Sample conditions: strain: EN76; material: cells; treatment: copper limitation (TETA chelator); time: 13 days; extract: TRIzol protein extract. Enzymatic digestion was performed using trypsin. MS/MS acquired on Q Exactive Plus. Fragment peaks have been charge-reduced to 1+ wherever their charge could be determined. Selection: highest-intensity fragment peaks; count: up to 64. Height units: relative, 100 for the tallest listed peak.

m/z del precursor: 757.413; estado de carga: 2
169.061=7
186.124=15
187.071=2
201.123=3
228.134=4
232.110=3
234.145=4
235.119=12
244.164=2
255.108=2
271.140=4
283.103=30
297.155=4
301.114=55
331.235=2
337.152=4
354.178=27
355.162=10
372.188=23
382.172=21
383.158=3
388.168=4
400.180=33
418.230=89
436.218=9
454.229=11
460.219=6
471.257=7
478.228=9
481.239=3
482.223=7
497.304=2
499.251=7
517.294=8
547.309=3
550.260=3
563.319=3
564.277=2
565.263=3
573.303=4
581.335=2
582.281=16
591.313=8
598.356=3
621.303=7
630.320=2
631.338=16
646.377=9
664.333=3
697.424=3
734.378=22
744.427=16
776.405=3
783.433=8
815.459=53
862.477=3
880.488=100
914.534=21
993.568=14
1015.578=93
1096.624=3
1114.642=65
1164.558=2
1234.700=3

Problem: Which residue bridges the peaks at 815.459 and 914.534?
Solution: The residue matching the gap of 99.075 is valine (V), residue mass 99.068.

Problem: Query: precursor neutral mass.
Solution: 1512.811 Da, calculated as (m/z − 1.00728) × 2.

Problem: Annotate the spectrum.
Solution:
ion	m/z
b2-H2O	169.06
b2	187.07
int. VT	201.12
int. LN	228.13
y2	234.15
int. GNV	271.14
b3-H2O	283.10
b3	301.11
a4	372.19
b4-H2O	382.17
b4-NH3	383.16
b4	400.18
y4	418.23
a5	471.26
b5-H2O	481.24
b5-NH3	482.22
b5	499.25
y5	517.29
b6-H2O	582.28
y12-H2O++	598.36
y6	631.34
y7	744.43
y8	815.46
y9	914.53
y10	1015.58
y11-H2O	1096.62
y11	1114.64

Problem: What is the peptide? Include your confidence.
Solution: EGNVVTVALNVPSSK
Confidence: 99%

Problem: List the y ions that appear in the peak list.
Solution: y2, y4, y5, y6, y7, y8, y9, y10 and y11.

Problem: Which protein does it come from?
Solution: Aspartate carbamoyltransferase regulatory chain (pyrI, A0A060HMZ9), residues 39 to 53.

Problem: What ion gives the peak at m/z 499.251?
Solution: The peak at m/z 499.251 is b5: the first 5 residues (EGNVV), charge 1+.

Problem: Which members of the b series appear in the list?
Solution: b2, b3, b4 and b5.